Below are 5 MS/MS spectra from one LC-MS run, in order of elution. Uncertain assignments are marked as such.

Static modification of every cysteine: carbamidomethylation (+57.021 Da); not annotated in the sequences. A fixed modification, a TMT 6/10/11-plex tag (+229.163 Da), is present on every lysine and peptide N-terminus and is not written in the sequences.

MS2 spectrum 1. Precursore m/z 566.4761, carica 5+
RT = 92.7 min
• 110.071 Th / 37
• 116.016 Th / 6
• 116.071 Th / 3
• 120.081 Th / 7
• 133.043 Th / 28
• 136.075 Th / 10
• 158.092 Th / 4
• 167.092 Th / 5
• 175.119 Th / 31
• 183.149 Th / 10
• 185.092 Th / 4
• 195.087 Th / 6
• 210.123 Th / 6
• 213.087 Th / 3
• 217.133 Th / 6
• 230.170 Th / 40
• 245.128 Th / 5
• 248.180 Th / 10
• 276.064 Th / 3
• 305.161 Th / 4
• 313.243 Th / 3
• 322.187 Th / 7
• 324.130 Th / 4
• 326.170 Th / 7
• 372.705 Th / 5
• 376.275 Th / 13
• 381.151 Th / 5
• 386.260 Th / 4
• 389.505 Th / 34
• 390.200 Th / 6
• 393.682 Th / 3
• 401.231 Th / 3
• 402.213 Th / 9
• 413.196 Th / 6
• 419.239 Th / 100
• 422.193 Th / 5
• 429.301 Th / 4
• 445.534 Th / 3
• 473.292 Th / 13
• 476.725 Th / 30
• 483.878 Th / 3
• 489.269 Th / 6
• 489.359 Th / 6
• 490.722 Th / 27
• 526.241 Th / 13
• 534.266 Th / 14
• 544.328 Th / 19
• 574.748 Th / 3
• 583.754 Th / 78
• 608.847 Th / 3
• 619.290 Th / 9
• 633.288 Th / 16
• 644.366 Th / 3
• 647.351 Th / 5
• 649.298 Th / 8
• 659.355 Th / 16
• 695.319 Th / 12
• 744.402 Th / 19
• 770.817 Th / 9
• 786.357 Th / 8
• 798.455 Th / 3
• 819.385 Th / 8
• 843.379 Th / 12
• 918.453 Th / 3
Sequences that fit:
- CVCHGHADVCDAKDPLDPFR isolated at M+1, probability 99%
Chemical formula: C114[13C]8H189N33[15N]2O36S3
Explained intensity: 83%
Order taken from the database: C10-D11, K13-D14
Peak identities:
• 110.071 Th / 37 (immonium H)
• 116.016 Th / 6 (unknown)
• 116.071 Th / 3 (unknown)
• 120.081 Th / 7 (immonium F)
• 133.043 Th / 28 (immonium C(cam))
• 136.075 Th / 10 (unknown)
• 158.092 Th / 4 (y1-17)
• 167.092 Th / 5 (int(HG-28))
• 175.119 Th / 31 (y1)
• 183.149 Th / 10 (unknown)
• 185.092 Th / 4 (int(DP-28))
• 195.087 Th / 6 (int(HG))
• 210.123 Th / 6 (y3^2)
• 213.087 Th / 3 (int(DP))
• 217.133 Th / 6 (int(PF-28))
• 230.170 Th / 40 (tag ion)
• 245.128 Th / 5 (int(PF))
• 248.180 Th / 10 (unknown)
• 276.064 Th / 3 (int(CD))
• 305.161 Th / 4 (y2-17)
• 313.243 Th / 3 (unknown)
• 322.187 Th / 7 (y2)
• 324.130 Th / 4 (int(HAD))
• 326.170 Th / 7 (int(DPL))
• 372.705 Th / 5 (y6^2)
• 376.275 Th / 13 (unknown)
• 381.151 Th / 5 (int(GHAD))
• 386.260 Th / 4 (unknown)
• 389.505 Th / 34 (b8^3)
• 390.200 Th / 6 (b1)
• 393.682 Th / 3 (b4^2)
• 401.231 Th / 3 (y3-18)
• 402.213 Th / 9 (y3-17)
• 413.196 Th / 6 (unknown)
• 419.239 Th / 100 (y3)
• 422.193 Th / 5 (b5^2)
• 429.301 Th / 4 (int(AK))
• 445.534 Th / 3 (unknown)
• 473.292 Th / 13 (int(KD))
• 476.725 Th / 30 (unknown)
• 483.878 Th / 3 (unknown)
• 489.269 Th / 6 (b2)
• 489.359 Th / 6 (unknown)
• 490.722 Th / 27 (b6^2)
• 526.241 Th / 13 (b7^2)
• 534.266 Th / 14 (y4)
• 544.328 Th / 19 (int(DAK))
• 574.748 Th / 3 (b8-18^2)
• 583.754 Th / 78 (b8^2)
• 608.847 Th / 3 (y8^2)
• 619.290 Th / 9 (unknown)
• 633.288 Th / 16 (b9^2)
• 644.366 Th / 3 (y9^2)
• 647.351 Th / 5 (y5)
• 649.298 Th / 8 (b3)
• 659.355 Th / 16 (int(DAKD))
• 695.319 Th / 12 (b14^3)
• 744.402 Th / 19 (y6)
• 770.817 Th / 9 (b11^2)
• 786.357 Th / 8 (b4)
• 798.455 Th / 3 (unknown)
• 819.385 Th / 8 (unknown)
• 843.379 Th / 12 (b5)
• 918.453 Th / 3 (unknown)

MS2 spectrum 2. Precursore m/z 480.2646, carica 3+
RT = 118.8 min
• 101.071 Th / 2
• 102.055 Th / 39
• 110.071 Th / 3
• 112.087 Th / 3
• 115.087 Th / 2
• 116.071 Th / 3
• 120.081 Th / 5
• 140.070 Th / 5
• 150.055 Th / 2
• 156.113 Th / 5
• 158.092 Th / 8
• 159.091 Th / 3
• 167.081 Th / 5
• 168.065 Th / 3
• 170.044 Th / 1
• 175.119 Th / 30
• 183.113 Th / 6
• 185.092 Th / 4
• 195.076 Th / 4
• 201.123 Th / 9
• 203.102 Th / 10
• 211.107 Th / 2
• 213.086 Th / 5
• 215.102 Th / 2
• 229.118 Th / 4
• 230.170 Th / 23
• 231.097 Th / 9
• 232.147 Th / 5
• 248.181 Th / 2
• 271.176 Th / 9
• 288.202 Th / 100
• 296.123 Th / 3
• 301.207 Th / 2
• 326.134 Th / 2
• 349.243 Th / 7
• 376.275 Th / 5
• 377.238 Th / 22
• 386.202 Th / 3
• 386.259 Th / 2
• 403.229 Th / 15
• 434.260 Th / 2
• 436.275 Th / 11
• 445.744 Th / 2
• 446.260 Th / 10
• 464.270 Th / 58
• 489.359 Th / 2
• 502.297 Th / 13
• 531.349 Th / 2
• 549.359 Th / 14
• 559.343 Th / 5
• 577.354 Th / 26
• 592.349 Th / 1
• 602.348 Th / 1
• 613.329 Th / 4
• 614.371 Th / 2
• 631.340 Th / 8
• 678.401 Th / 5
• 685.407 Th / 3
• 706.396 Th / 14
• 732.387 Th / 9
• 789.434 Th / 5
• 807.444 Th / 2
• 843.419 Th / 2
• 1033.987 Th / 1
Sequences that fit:
- FSLETEVDLR isolated at M+1, probability 99%
Chemical formula: C61[13C]4H105N14[15N]O21
Explained intensity: 86%
Order taken from the database: none
Peak identities:
• 101.071 Th / 2 (unknown)
• 102.055 Th / 39 (immonium E)
• 110.071 Th / 3 (unknown)
• 112.087 Th / 3 (immonium R-17)
• 115.087 Th / 2 (unknown)
• 116.071 Th / 3 (unknown)
• 120.081 Th / 5 (immonium F)
• 140.070 Th / 5 (unknown)
• 150.055 Th / 2 (unknown)
• 156.113 Th / 5 (unknown)
• 158.092 Th / 8 (y1-17)
• 159.091 Th / 3 (unknown)
• 167.081 Th / 5 (unknown)
• 168.065 Th / 3 (unknown)
• 170.044 Th / 1 (unknown)
• 175.119 Th / 30 (y1)
• 183.113 Th / 6 (int(SL-18))
• 185.092 Th / 4 (unknown)
• 195.076 Th / 4 (unknown)
• 201.123 Th / 9 (int(SL))
• 203.102 Th / 10 (int(ET-28))
• 211.107 Th / 2 (int(EV-18))
• 213.086 Th / 5 (int(ET-18))
• 215.102 Th / 2 (int(VD))
• 229.118 Th / 4 (int(EV))
• 230.170 Th / 23 (tag ion)
• 231.097 Th / 9 (int(ET))
• 232.147 Th / 5 (unknown)
• 248.181 Th / 2 (unknown)
• 271.176 Th / 9 (y2-17)
• 288.202 Th / 100 (y2)
• 296.123 Th / 3 (unknown)
• 301.207 Th / 2 (unknown)
• 326.134 Th / 2 (unknown)
• 349.243 Th / 7 (a1)
• 376.275 Th / 5 (unknown)
• 377.238 Th / 22 (b1)
• 386.202 Th / 3 (y3-17)
• 386.259 Th / 2 (unknown)
• 403.229 Th / 15 (y3)
• 434.260 Th / 2 (unknown)
• 436.275 Th / 11 (a2)
• 445.744 Th / 2 (unknown)
• 446.260 Th / 10 (b2-18)
• 464.270 Th / 58 (b2)
• 489.359 Th / 2 (unknown)
• 502.297 Th / 13 (y4)
• 531.349 Th / 2 (unknown)
• 549.359 Th / 14 (a3)
• 559.343 Th / 5 (b3-18)
• 577.354 Th / 26 (b3)
• 592.349 Th / 1 (unknown)
• 602.348 Th / 1 (unknown)
• 613.329 Th / 4 (y5-18)
• 614.371 Th / 2 (unknown)
• 631.340 Th / 8 (y5)
• 678.401 Th / 5 (a4)
• 685.407 Th / 3 (unknown)
• 706.396 Th / 14 (b4)
• 732.387 Th / 9 (y6)
• 789.434 Th / 5 (b5-18)
• 807.444 Th / 2 (b5)
• 843.419 Th / 2 (y7-18)
• 1033.987 Th / 1 (unknown)

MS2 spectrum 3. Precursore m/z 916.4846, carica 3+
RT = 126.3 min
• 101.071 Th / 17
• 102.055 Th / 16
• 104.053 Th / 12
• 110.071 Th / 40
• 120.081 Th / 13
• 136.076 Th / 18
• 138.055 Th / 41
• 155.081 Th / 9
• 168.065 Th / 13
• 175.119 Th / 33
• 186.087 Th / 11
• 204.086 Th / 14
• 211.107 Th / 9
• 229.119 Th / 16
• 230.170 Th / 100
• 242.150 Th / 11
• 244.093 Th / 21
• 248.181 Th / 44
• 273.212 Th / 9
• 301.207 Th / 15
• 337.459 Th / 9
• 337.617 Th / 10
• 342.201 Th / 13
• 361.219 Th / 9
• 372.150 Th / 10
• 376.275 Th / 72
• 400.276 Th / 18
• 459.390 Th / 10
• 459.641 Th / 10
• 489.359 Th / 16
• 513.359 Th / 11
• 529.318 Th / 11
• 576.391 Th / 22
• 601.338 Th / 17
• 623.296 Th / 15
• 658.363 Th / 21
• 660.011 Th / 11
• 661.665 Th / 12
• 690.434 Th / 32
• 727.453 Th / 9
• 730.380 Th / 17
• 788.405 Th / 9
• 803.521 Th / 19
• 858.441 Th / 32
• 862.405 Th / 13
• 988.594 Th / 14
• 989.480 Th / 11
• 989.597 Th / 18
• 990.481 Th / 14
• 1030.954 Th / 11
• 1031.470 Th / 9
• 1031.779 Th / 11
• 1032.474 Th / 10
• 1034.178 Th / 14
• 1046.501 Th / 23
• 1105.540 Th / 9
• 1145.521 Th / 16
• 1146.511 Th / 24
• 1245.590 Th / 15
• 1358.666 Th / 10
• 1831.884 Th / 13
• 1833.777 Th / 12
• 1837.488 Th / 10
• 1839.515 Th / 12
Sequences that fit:
- ELEEQMGVN(deam)EQLQGQLNSLK isolated at M+1, probability 50%
- ELEEQMGVNEQLQGQLNSLK isolated at M+2, probability 15%
- ELEEQMGVNEQ(deam)LQGQLNSLK isolated at M+1, probability 10%
- ELEEQMGVNEQLQ(deam)GQLNSLK isolated at M+1, probability 10%
- another sequence or form, probability 15%
Peak identities, taking the likeliest candidate:
• 101.071 Th / 17 (immonium Q)
• 102.055 Th / 16 (immonium E)
• 104.053 Th / 12 (immonium M)
• 110.071 Th / 40 (unknown)
• 120.081 Th / 13 (unknown)
• 136.076 Th / 18 (unknown)
• 138.055 Th / 41 (unknown)
• 155.081 Th / 9 (unknown)
• 168.065 Th / 13 (unknown)
• 175.119 Th / 33 (unknown)
• 186.087 Th / 11 (unknown)
• 204.086 Th / 14 (unknown)
• 211.107 Th / 9 (unknown)
• 229.119 Th / 16 (unknown)
• 230.170 Th / 100 (tag ion)
• 242.150 Th / 11 (unknown)
• 244.093 Th / 21 (unknown)
• 248.181 Th / 44 (unknown)
• 273.212 Th / 9 (unknown)
• 301.207 Th / 15 (unknown)
• 337.459 Th / 9 (unknown)
• 337.617 Th / 10 (unknown)
• 342.201 Th / 13 (unknown)
• 361.219 Th / 9 (unknown)
• 372.150 Th / 10 (unknown)
• 376.275 Th / 72 (y1)
• 400.276 Th / 18 (unknown)
• 459.390 Th / 10 (unknown)
• 459.641 Th / 10 (unknown)
• 489.359 Th / 16 (y2)
• 513.359 Th / 11 (unknown)
• 529.318 Th / 11 (unknown)
• 576.391 Th / 22 (y3)
• 601.338 Th / 17 (b3)
• 623.296 Th / 15 (unknown)
• 658.363 Th / 21 (unknown)
• 660.011 Th / 11 (unknown)
• 661.665 Th / 12 (unknown)
• 690.434 Th / 32 (y4)
• 727.453 Th / 9 (unknown)
• 730.380 Th / 17 (b4)
• 788.405 Th / 9 (unknown)
• 803.521 Th / 19 (y5)
• 858.441 Th / 32 (b5)
• 862.405 Th / 13 (unknown)
• 988.594 Th / 14 (y7)
• 989.480 Th / 11 (b6)
• 989.597 Th / 18 (y7 iso1)
• 990.481 Th / 14 (b6 iso1)
• 1030.954 Th / 11 (unknown)
• 1031.470 Th / 9 (unknown)
• 1031.779 Th / 11 (unknown)
• 1032.474 Th / 10 (unknown)
• 1034.178 Th / 14 (unknown)
• 1046.501 Th / 23 (b7)
• 1105.540 Th / 9 (unknown)
• 1145.521 Th / 16 (unknown)
• 1146.511 Th / 24 (unknown)
• 1245.590 Th / 15 (unknown)
• 1358.666 Th / 10 (unknown)
• 1831.884 Th / 13 (unknown)
• 1833.777 Th / 12 (unknown)
• 1837.488 Th / 10 (unknown)
• 1839.515 Th / 12 (unknown)

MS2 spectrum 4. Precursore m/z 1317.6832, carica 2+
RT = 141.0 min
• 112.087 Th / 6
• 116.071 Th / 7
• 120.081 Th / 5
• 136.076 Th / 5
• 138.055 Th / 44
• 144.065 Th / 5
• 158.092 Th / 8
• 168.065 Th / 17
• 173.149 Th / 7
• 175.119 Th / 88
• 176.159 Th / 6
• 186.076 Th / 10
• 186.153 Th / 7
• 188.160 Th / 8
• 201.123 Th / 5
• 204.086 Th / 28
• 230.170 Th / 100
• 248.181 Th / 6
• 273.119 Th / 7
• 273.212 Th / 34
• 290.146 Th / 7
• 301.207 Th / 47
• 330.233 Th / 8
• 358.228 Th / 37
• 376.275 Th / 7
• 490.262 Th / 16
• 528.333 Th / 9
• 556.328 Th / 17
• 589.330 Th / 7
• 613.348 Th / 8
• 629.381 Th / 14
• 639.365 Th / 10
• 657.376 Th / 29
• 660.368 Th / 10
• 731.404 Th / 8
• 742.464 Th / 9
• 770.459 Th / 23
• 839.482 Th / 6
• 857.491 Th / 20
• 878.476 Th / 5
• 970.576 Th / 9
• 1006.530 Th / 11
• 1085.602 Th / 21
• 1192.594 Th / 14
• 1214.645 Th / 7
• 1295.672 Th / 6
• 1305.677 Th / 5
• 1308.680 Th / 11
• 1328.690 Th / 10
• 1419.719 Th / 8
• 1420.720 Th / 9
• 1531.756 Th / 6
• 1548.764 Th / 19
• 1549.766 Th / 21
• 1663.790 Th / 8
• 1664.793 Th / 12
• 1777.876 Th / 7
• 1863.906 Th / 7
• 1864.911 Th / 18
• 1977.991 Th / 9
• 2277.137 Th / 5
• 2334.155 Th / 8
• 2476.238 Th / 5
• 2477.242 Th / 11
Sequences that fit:
- AGPTTLSIDENIGEQFAAVSIDR isolated at M+1, probability 99%
Chemical formula: C111[13C]4H186N29[15N]O40
Explained intensity: 76%
Order taken from the database: P3-T4, G13-E14, S20-I21
Peak identities:
• 112.087 Th / 6 (immonium R-17)
• 116.071 Th / 7 (unknown)
• 120.081 Th / 5 (immonium F)
• 136.076 Th / 5 (unknown)
• 138.055 Th / 44 (unknown)
• 144.065 Th / 5 (unknown)
• 158.092 Th / 8 (y1-17)
• 168.065 Th / 17 (unknown)
• 173.149 Th / 7 (unknown)
• 175.119 Th / 88 (y1)
• 176.159 Th / 6 (unknown)
• 186.076 Th / 10 (unknown)
• 186.153 Th / 7 (unknown)
• 188.160 Th / 8 (unknown)
• 201.123 Th / 5 (int(LS))
• 204.086 Th / 28 (unknown)
• 230.170 Th / 100 (tag ion)
• 248.181 Th / 6 (unknown)
• 273.119 Th / 7 (y2-17)
• 273.212 Th / 34 (a1)
• 290.146 Th / 7 (y2)
• 301.207 Th / 47 (b1)
• 330.233 Th / 8 (a2)
• 358.228 Th / 37 (b2)
• 376.275 Th / 7 (unknown)
• 490.262 Th / 16 (y4)
• 528.333 Th / 9 (a4)
• 556.328 Th / 17 (b4)
• 589.330 Th / 7 (y5)
• 613.348 Th / 8 (unknown)
• 629.381 Th / 14 (a5)
• 639.365 Th / 10 (b5-18)
• 657.376 Th / 29 (b5)
• 660.368 Th / 10 (y6)
• 731.404 Th / 8 (y7)
• 742.464 Th / 9 (a6)
• 770.459 Th / 23 (b6)
• 839.482 Th / 6 (b7-18)
• 857.491 Th / 20 (b7)
• 878.476 Th / 5 (y8)
• 970.576 Th / 9 (b8)
• 1006.530 Th / 11 (y9)
• 1085.602 Th / 21 (b9)
• 1192.594 Th / 14 (y11)
• 1214.645 Th / 7 (b10)
• 1295.672 Th / 6 (unknown)
• 1305.677 Th / 5 (y12)
• 1308.680 Th / 11 (precursor-17^2)
• 1328.690 Th / 10 (b11)
• 1419.719 Th / 8 (y13)
• 1420.720 Th / 9 (y13 iso1)
• 1531.756 Th / 6 (unknown)
• 1548.764 Th / 19 (y14)
• 1549.766 Th / 21 (y14 iso1)
• 1663.790 Th / 8 (y15)
• 1664.793 Th / 12 (y15 iso1)
• 1777.876 Th / 7 (unknown)
• 1863.906 Th / 7 (y17)
• 1864.911 Th / 18 (y17 iso1)
• 1977.991 Th / 9 (unknown)
• 2277.137 Th / 5 (unknown)
• 2334.155 Th / 8 (unknown)
• 2476.238 Th / 5 (unknown)
• 2477.242 Th / 11 (unknown)

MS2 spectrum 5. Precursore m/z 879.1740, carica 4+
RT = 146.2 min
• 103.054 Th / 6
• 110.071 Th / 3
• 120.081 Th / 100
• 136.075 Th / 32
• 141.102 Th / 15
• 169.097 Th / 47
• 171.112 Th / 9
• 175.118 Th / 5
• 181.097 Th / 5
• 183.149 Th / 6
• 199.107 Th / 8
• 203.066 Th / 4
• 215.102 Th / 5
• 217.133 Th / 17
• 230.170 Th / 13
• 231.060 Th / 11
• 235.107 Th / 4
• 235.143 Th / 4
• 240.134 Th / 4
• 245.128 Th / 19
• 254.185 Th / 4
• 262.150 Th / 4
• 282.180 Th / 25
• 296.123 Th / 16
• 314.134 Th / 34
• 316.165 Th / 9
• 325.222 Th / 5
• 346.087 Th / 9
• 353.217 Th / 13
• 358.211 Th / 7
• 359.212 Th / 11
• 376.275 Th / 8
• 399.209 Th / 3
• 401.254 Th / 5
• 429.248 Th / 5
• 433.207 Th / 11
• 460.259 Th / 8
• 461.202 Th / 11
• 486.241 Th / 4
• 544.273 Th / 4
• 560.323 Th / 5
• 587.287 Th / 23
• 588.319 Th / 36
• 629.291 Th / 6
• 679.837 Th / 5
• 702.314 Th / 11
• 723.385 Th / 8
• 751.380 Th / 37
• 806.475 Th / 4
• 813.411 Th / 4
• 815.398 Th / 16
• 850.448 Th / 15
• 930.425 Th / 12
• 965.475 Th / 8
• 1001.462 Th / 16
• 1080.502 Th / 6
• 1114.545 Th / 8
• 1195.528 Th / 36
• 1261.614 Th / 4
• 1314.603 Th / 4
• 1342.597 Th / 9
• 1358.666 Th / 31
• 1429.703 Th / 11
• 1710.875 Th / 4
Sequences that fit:
- ETQYVDDDFPTDFPAIAPFLADIDTSHSR isolated at M+1, probability 99%
Chemical formula: C155[13C]4H231N36[15N]O53
Explained intensity: 92%
Order taken from the database: P10-F13, P14-I16
Peak identities:
• 103.054 Th / 6 (unknown)
• 110.071 Th / 3 (immonium H)
• 120.081 Th / 100 (immonium F)
• 136.075 Th / 32 (immonium Y)
• 141.102 Th / 15 (int(PA-28))
• 169.097 Th / 47 (int(PA))
• 171.112 Th / 9 (int(PT-28))
• 175.118 Th / 5 (y1)
• 181.097 Th / 5 (int(PT-18))
• 183.149 Th / 6 (unknown)
• 199.107 Th / 8 (int(PT))
• 203.066 Th / 4 (int(DD-28))
• 215.102 Th / 5 (int(VD))
• 217.133 Th / 17 (int(FP-28))
• 230.170 Th / 13 (tag ion)
• 231.060 Th / 11 (int(DD))
• 235.107 Th / 4 (unknown)
• 235.143 Th / 4 (unknown)
• 240.134 Th / 4 (unknown)
• 245.128 Th / 19 (int(FP))
• 254.185 Th / 4 (unknown)
• 262.150 Th / 4 (y2)
• 282.180 Th / 25 (int(PAI))
• 296.123 Th / 16 (int(PTD-18))
• 314.134 Th / 34 (int(PTD))
• 316.165 Th / 9 (int(FPA))
• 325.222 Th / 5 (unknown)
• 346.087 Th / 9 (int(DDD))
• 353.217 Th / 13 (int(PAIA))
• 358.211 Th / 7 (int(PFL))
• 359.212 Th / 11 (b1)
• 376.275 Th / 8 (unknown)
• 399.209 Th / 3 (y3)
• 401.254 Th / 5 (unknown)
• 429.248 Th / 5 (int(FPAI))
• 433.207 Th / 11 (unknown)
• 460.259 Th / 8 (b2)
• 461.202 Th / 11 (int(DFPT))
• 486.241 Th / 4 (y4)
• 544.273 Th / 4 (int(PFLAD))
• 560.323 Th / 5 (a3)
• 587.287 Th / 23 (y5)
• 588.319 Th / 36 (b3)
• 629.291 Th / 6 (int(PTDFPA))
• 679.837 Th / 5 (y12^2)
• 702.314 Th / 11 (y6)
• 723.385 Th / 8 (a4)
• 751.380 Th / 37 (b4)
• 806.475 Th / 4 (unknown)
• 813.411 Th / 4 (unknown)
• 815.398 Th / 16 (y7)
• 850.448 Th / 15 (b5)
• 930.425 Th / 12 (y8)
• 965.475 Th / 8 (b6)
• 1001.462 Th / 16 (y9)
• 1080.502 Th / 6 (b7)
• 1114.545 Th / 8 (y10)
• 1195.528 Th / 36 (b8)
• 1261.614 Th / 4 (y11)
• 1314.603 Th / 4 (a9)
• 1342.597 Th / 9 (b9)
• 1358.666 Th / 31 (y12)
• 1429.703 Th / 11 (y13)
• 1710.875 Th / 4 (y16)

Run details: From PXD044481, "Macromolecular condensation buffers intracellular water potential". The sample under study is from Mus musculus. The sample: material: primary lung fibroblasts; tmt channels: control, hypoosmotic, hyperosmotic, low temperature, high temperature (duplicates) mixed in one run. The enzyme used for digestion was trypsin. The mass spectrometer used was Q Exactive, with HCD as the fragmentation method.